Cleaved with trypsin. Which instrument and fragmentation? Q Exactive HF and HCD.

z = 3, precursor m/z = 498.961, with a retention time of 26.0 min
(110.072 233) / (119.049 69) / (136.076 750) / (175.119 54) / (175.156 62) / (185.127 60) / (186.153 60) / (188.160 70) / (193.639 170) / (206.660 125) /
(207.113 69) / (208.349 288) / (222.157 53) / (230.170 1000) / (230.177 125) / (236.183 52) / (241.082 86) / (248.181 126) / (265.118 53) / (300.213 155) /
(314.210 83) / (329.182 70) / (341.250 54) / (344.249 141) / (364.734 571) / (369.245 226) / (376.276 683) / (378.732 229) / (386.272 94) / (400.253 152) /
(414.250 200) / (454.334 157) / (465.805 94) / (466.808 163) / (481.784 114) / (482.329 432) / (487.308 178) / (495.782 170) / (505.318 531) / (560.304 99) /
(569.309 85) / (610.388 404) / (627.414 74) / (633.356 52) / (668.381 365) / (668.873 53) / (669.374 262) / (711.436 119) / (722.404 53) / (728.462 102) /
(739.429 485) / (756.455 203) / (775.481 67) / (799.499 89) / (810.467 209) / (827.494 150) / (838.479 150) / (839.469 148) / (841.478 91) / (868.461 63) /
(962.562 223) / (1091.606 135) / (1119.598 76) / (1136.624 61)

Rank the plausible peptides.
[+229.1629]-RIQEAYEK[+229.1629] - very high, 99%

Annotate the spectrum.
230.170 = cleaved tag; 136.076 = imm(Y); 376.276 = y1; 505.318 = y2; 482.329 = b2-NH3; 610.388 = b3-NH3; 668.381 = y3; 378.732 = b4 2+; 810.467 = b5-NH3; 756.455 = b4; 414.250 = b5 2+; 487.308 = y2-H2O; 193.639 = b1 2+; 495.782 = b6 2+; 827.494 = b5; 1091.606 = a7; 728.462 = a4; 560.304 = b7 2+; 386.272 = b1; 799.499 = a5; 314.210 = b3 2+; 1119.598 = b7; 627.414 = b3; 868.461 = y5

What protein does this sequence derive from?
Guanidino acid hydrolase, mitochondrial (AGMAT, Q9BSE5), residues 140 to 147.

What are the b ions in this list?
b1, b3, b4, b5, b6 and b7.

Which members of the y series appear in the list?
y1, y2, y3 and y5.